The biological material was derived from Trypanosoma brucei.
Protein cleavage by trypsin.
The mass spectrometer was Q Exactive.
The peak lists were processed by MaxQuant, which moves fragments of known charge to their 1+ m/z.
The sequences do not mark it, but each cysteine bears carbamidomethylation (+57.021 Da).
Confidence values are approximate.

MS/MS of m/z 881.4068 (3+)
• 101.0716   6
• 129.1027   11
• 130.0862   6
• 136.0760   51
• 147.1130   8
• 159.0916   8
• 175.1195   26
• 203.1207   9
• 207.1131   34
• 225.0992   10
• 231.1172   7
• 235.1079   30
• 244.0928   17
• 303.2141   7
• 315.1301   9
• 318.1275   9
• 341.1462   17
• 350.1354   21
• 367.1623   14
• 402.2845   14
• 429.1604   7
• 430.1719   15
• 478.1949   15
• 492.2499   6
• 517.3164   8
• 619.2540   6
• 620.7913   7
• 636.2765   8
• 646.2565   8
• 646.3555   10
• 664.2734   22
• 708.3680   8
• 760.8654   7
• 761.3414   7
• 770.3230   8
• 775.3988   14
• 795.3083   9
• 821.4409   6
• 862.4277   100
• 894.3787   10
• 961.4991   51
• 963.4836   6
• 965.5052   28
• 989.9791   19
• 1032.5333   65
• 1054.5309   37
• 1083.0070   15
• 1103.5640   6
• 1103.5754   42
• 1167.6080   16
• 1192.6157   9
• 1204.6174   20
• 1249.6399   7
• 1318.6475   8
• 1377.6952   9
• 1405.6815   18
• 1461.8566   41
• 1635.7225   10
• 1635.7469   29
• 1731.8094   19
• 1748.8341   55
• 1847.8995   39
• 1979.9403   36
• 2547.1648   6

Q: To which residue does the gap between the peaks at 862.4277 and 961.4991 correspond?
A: Observed 99.0714, residue mass 99.0684, matched to valine (V).

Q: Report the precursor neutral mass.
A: Taking the proton mass 1.00728 off the m/z and then multiplying by 3 gives 2641.199 Da.

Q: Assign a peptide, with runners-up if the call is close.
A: YADQWMVLDDSNTAAVSEEDVKR
Assignment confidence: near certain

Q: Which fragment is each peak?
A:
101.07	Q immonium
136.08	Y immonium
159.09	W immonium
175.12	y1
203.12	internal-MV-CO
207.11	a2
231.12	internal-MV
235.11	b2
244.09	internal-DQ
303.21	y2
315.13	internal-ADQ
318.13	internal-WM
350.14	b3
402.28	y3
430.17	internal-DQW
478.19	b4
517.32	y4
636.28	a5
646.26	b5-H2O
646.36	y5
664.27	b5
760.87	y14²⁺
775.40	y6
795.31	b6
862.43	y7
894.38	b7
961.50	y8
989.98	y18²⁺
1032.53	y9
1083.01	y19²⁺
1103.56	y10
1204.62	y11
1318.65	y12
1405.68	y13
1635.75	y15
1731.81	y16-NH3
1748.83	y16
1847.90	y17

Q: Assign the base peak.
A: Identity of m/z 862.4277: y7 - the last 7 residues (SEEDVKR), charge 1+.

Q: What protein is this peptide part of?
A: Ubiquitin carboxyl-terminal hydrolase (Tb04.30O21.180, Q583H3), residues 414 to 436.